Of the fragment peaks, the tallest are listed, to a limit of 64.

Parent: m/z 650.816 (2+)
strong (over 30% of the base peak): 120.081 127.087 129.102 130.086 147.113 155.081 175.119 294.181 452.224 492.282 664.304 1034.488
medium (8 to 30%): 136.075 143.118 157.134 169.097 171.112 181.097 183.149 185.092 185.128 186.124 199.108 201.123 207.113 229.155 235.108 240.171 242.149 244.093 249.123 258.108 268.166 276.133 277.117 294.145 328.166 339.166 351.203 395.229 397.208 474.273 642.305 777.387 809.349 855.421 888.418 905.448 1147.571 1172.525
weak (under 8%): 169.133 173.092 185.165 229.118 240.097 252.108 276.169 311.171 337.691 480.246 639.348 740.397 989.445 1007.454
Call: KGEMDTFPTFK
Conf.: 99%
Other possibilities: none found
Elemental formula: C59H89N13O18S; Calculated mass: 1299.6169 Da; Intensity explained: 40%; Cleavages seen: 9 of 10; Protein: ATP synthase peripheral stalk subunit F6, mitochondrial (Atp5pf, P97450); Position in protein: 84-94; Taxon: Mus musculus; Neutral mass: 1299.617 Da; Peptide ends: one end was not made by the enzyme; Stretches of unproven order: E3-M4
Peak assignments:
| m/z | ion |
|---|---|
| 120.081 | F immonium |
| 129.102 | y1-H2O |
| 130.086 | y1-NH3 |
| 147.113 | y1 |
| 169.097 | b2-NH3 |
| 186.124 | b2 |
| 276.169 | y2-H2O |
| 294.181 | y2 |
| 311.171 | y5-H2O++ |
| 395.229 | y3 |
| 474.273 | y4-H2O |
| 492.282 | y4 |
| 639.348 | y5 |
| 642.305 | precursor-NH3++ |
| 740.397 | y6 |
| 809.349 | b7 |
| 855.421 | y7 |
| 989.445 | b9-H2O |
| 1007.454 | b9 |
| 1172.525 | y10 |

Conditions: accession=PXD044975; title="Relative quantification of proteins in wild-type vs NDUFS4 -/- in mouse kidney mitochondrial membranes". The origin of the sample is Mus musculus. Experimental condition: material: kidney mitochondrial membranes; genotype: Ndufs4 knockout (-/-); health: Leigh syndrome model; time: age 4-5 weeks. The digesting enzyme was trypsin. Measured on Q Exactive HF (HCD).